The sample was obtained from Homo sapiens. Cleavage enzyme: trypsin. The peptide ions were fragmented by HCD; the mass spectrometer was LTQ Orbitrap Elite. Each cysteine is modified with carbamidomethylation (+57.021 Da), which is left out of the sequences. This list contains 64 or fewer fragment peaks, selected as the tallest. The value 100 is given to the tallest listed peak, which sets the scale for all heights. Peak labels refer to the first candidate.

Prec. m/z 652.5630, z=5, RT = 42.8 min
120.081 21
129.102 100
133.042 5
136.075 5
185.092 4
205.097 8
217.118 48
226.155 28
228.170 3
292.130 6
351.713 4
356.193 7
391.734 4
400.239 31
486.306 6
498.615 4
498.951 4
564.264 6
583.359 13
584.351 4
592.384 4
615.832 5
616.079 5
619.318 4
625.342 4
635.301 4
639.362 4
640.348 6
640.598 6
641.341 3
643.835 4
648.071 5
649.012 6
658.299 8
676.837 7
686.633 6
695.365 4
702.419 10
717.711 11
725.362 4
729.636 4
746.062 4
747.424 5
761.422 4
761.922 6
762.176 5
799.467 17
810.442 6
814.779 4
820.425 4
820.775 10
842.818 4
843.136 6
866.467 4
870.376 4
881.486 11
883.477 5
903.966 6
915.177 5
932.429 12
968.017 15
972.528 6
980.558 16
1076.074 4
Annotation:
immonium F	120.081
b2	205.097
y2	217.118
b3	292.130
y6^2	351.713
b7^2	356.193
y7^2	400.239
int PFLK	486.306
y13^3	498.615
y13^3 iso1	498.951
int PPFLK	583.359
int PPVAVK	592.384
y6	702.419
y19^3	717.711
y13^2	747.424
y7	799.467
b8	810.442
b23^3	820.775
b9	881.486
b17^2	883.477
b10	980.558
y19^2	1076.074
Potential peptides: {"FGSPKPPVAVKPSSEEKPDKEPKPPFLKPT": "strong"}
PTMs: none
Formula: C152H240N36O43
Calculated monoisotopic mass: 3257.7700 Da
Error: +2.6 ppm
Explained intensity: 43%
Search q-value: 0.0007
Protein: FYN-binding protein 1 (FYB1, O15117)
Protein's organism: Homo sapiens
Residues whose order the peaks leave open: F1-G2, P4-P7, P12-K17, P18-K23, P25-K28, P29-T30